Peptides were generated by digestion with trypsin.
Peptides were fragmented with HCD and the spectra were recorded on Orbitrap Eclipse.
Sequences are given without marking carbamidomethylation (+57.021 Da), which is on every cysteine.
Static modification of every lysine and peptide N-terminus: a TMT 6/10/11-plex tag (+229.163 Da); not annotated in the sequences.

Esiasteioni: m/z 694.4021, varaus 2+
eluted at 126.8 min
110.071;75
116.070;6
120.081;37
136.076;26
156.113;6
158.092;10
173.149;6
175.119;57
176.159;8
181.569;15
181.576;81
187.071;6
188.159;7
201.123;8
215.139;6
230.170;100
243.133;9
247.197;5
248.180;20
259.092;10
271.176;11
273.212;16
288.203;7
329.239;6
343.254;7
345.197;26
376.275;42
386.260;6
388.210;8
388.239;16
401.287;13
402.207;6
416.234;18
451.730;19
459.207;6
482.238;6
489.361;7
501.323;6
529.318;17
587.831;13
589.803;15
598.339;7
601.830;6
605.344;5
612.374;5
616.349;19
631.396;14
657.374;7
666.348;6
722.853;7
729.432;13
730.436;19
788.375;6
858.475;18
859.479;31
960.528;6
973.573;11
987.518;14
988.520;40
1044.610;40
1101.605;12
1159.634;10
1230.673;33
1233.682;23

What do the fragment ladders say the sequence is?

The precursor sits at m/z 694.4021 with charge 2+, so the neutral mass is 1386.790 Da.

y ladder, starting at 19.018 for water plus a proton, read from the C-terminus:
y1 175.119: +156.101 = R
y2 288.203: +113.084 = L/I
y3 401.287: +113.084 = L/I
y? 859.479: +458.192 = a gap (residues unknown)
Spacing between the final y ion and MH+: 528.32 = a gap that may be L/I + W, after taking off the terminal +229.16 (this step gives no order)

The b ions, taken from the N-terminus, build up from a proton (1.007):
b1 345.197: +344.190 = D with the terminal +229.16
b2 416.234: +71.037 = A
b3 529.318: +113.084 = L/I
b4 616.349: +87.031 = S
b5 729.432: +113.083 = L/I
b6 858.475: +129.043 = E
b7 987.518: +129.043 = E
Gap between the last b ion and the whole peptide (MH+, less water): 382.27 = a gap (residues unknown)

The matched peptide reads DALSLEEILR and has a calculated mass of 1386.792 Da. These steps cannot tell L from I.

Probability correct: 0.99
Annotated peaks:
- 158.092: y1-NH3+
- 175.119: y1+
- 230.170: intact tag
- 271.176: y2-NH3+
- 288.203: y2+
- 345.197: b1+
- 388.239: a2+
- 401.287: y3+
- 416.234: b2+
- 459.207: int. SLEE
- 501.323: a3+
- 529.318: b3+
- 598.339: b4-H2O+
- 616.349: b4+
- 729.432: b5+
- 858.475: b6+
- 859.479: y7+
- 987.518: b7+